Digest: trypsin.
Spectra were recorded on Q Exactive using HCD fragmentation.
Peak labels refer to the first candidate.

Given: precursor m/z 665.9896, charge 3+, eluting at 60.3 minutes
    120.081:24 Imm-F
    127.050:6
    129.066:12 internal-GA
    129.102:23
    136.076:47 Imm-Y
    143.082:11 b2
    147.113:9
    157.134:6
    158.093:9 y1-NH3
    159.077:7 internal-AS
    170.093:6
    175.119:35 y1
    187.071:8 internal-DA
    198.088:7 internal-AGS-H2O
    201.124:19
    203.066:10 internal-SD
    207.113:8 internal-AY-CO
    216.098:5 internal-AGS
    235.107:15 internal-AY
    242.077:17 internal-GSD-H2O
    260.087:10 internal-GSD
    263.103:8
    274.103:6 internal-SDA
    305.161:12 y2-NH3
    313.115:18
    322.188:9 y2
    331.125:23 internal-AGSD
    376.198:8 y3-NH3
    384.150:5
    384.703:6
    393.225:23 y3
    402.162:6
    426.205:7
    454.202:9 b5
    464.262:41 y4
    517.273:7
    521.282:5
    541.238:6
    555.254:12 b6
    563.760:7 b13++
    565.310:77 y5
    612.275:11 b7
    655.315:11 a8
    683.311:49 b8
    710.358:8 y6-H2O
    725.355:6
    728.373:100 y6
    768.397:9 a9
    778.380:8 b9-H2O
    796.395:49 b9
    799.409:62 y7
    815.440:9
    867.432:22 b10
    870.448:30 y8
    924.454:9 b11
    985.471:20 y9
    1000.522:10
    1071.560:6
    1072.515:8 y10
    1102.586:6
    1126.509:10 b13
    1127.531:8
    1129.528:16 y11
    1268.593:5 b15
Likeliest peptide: AASSHTGAIAGSDAAYTAAFR (prob. 99%)
Molecular formula: C85H130N26O30; Theoretical neutral mass: 1994.9446 Da; Matched intensity: 83%; Bond coverage: 17 of 20; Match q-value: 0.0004; Precursor neutral mass: 1994.947 Da; Order not shown by the fragments: S3-H5